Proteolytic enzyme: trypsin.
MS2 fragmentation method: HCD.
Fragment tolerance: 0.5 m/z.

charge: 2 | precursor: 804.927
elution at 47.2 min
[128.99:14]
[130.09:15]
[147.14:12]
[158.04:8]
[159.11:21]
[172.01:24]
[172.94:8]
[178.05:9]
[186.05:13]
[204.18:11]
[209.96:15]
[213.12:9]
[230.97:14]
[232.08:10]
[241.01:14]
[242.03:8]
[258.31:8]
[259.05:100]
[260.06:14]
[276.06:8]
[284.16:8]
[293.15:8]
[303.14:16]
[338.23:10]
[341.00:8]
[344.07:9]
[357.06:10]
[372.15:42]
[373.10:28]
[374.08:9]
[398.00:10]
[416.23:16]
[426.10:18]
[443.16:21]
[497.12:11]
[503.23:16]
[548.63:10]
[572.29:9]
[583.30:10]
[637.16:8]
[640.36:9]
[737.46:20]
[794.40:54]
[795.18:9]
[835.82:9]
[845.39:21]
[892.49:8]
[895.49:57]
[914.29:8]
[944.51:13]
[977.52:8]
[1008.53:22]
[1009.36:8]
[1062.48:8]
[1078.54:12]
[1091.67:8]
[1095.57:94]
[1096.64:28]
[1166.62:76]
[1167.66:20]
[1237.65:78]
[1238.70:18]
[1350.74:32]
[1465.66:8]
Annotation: 232.08 (y2 +GR), 303.14 (y3 +A), 416.23 (y4 +I), 503.23 (y5 +S), 640.36 (y6 +H), 737.46 (y7 +P), 794.40 (y8 +G), 895.49 (y9 +T), 1008.53 (y10 +L), 1095.57 (y11 +S), 1166.62 (y12 +A), 1237.65 (y13 +A), 1350.74 (y14 +L), 259.05 (b2 +(cam)-SN), 372.15 (b3 +L), 443.16 (b4 +A), 158.04 (y1-NH3), 241.01 (b2-H2O), 426.10 (b4-NH3), 497.12 (b5-NH3), 583.30 (b6-H2O), 230.97 (a2), 344.07 (a3), 1078.54 (y11-NH3 or a11), 1009.36 (y10 M+1), 1096.64 (y11 M+1), 1167.66 (y12 M+1), 1238.70 (y13 M+1)
Assignment: (cam)-SNLAASLTGPHSIAGR
Conf.: fair
Neutral mass: 1607.839 Da